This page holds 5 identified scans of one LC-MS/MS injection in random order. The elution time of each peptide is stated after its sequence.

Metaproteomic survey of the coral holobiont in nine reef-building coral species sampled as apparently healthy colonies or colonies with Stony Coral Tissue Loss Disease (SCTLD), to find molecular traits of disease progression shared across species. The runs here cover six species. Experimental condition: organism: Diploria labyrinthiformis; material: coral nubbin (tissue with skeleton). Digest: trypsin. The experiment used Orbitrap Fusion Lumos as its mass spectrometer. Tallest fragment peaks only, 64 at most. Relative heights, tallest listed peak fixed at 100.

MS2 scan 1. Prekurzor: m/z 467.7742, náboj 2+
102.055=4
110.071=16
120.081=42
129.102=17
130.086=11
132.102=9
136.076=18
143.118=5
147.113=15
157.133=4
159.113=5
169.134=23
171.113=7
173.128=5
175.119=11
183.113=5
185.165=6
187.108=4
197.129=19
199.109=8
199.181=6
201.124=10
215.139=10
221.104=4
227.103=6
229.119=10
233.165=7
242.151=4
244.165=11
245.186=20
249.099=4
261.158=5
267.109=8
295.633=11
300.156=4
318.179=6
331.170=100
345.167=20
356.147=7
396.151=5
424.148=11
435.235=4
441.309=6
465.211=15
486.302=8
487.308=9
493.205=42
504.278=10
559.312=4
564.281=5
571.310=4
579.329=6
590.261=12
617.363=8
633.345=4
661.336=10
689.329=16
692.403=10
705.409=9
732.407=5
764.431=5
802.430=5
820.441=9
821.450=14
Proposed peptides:
#1 LGFISVGNK: 99%
What each peak is:
- y1+, 147.113
- y2+, 261.158
- y5+, 504.278
- y7+, 764.431
- y8+, 821.450
- b2+, 171.113
- b3+, 318.179
- b6+, 617.363
- y1-H2O+, 129.102
- y1-NH3+, 130.086
- a2+, 143.118
- immonium F, 120.081
RT: 49.5 min

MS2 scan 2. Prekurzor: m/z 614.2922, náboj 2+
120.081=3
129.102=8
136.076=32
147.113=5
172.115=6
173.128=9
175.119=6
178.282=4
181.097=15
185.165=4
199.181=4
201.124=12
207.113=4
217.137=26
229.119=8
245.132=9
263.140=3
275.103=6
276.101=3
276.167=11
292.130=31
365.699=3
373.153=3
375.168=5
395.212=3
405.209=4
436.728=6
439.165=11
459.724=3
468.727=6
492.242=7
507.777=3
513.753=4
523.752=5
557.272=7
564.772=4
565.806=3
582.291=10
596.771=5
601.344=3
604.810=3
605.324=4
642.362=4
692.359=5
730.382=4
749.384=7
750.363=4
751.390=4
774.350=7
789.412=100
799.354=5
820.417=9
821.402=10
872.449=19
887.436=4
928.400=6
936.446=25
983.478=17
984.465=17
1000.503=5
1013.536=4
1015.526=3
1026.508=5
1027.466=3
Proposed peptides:
#1 YQM[Oxidation]PSLSETR: 99%
What each peak is:
- y1+, 175.119
- y2+, 276.167
- y3+, 405.209
- y4+, 492.242
- y5+, 605.324
- y6+, 692.359
- y7+, 789.412
- y7++, 395.212
- y8+, 936.446
- y8++, 468.727
- b2+, 292.130
- b3+, 439.165
- y8-CH4SO+, 872.449
- y8-CH4SO++, 436.728
- y8-H2O++, 459.724
- y9-CH4SO+, 1000.503
- y9-H2O++, 523.752
- b2-NH3+, 275.103
- b3-CH4SO+, 375.168
- precursor-CH4SO++, 582.291
- internal-SL-CO, 173.128
- internal-SL, 201.124
- internal-QM[Oxidation], 276.101
- internal-QM[Oxidation]P, 373.153
- immonium Y, 136.076
RT: 34.6 min

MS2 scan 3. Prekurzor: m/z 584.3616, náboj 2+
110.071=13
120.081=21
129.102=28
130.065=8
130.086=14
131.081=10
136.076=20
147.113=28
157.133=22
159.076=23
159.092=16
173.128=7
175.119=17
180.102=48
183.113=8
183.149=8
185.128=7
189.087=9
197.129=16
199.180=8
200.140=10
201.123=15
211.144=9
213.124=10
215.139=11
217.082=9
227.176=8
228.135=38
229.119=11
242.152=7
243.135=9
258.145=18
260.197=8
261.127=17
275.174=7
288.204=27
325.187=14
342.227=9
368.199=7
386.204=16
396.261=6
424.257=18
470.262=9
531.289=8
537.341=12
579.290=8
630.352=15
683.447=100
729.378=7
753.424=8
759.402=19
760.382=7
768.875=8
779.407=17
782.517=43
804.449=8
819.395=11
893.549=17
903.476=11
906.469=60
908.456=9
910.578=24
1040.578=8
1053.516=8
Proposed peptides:
#1 SAVQVPLNVIK: 99%
What each peak is:
- y1+, 147.113
- y2+, 260.197
- y6+, 683.447
- y6++, 342.227
- y7+, 782.517
- y8+, 910.578
- b2+, 159.076
- b3+, 258.145
- b4+, 386.204
- y1-H2O+, 129.102
- y1-NH3+, 130.086
- y8-NH3+, 893.549
- a2+, 131.081
- internal-QVP, 325.187
- internal-VQVP, 424.257
- internal-PLNVI, 537.341
RT: 54.4 min

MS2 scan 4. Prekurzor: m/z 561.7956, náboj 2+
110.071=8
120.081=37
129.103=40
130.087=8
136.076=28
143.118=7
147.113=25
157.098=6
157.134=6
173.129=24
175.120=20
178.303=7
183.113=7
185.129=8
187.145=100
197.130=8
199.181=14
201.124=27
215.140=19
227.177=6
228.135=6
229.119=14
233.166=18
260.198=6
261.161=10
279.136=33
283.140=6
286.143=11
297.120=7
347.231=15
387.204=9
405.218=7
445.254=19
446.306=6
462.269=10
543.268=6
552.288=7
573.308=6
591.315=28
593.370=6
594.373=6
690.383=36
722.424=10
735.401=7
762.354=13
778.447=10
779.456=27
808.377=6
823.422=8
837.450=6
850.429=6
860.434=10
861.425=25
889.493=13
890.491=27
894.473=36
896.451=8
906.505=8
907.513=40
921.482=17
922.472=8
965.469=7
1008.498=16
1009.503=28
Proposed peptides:
#1 LDGFVESVTR: 99%
What each peak is:
- y1+, 175.120
- y4+, 462.269
- y5+, 591.315
- y6+, 690.383
- y7+, 837.450
- y8+, 894.473
- y9+, 1009.503
- b2+, 229.119
- b3+, 286.143
- y5-H2O+, 573.308
- a2+, 201.124
- immonium F, 120.081
RT: 48.0 min

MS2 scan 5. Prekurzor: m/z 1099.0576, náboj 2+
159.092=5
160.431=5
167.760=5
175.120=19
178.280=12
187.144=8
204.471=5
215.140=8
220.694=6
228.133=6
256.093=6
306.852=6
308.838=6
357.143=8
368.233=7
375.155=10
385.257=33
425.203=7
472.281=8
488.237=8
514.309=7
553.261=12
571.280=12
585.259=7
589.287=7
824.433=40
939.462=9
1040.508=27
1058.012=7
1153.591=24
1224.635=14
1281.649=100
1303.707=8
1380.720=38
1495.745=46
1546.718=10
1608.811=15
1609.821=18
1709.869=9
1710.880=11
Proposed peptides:
#1 LTGSETLDVGALSEYFEPLR: 99%
What each peak is:
- y1+, 175.120
- y3+, 385.257
- y6+, 824.433
- y8+, 1040.508
- y9+, 1153.591
- y10+, 1224.635
- y11+, 1281.649
- y12+, 1380.720
- y13+, 1495.745
- y14+, 1608.811
- y15+, 1709.869
- b2+, 215.140
- b5+, 488.237
- b6+, 589.287
- y3-NH3+, 368.233
- b6-H2O+, 571.280
- a2+, 187.144
- internal-VGA, 228.133
- internal-TGSE, 375.155
- y14+ M+1, 1609.821
- y15+ M+1, 1710.880
RT: 73.4 min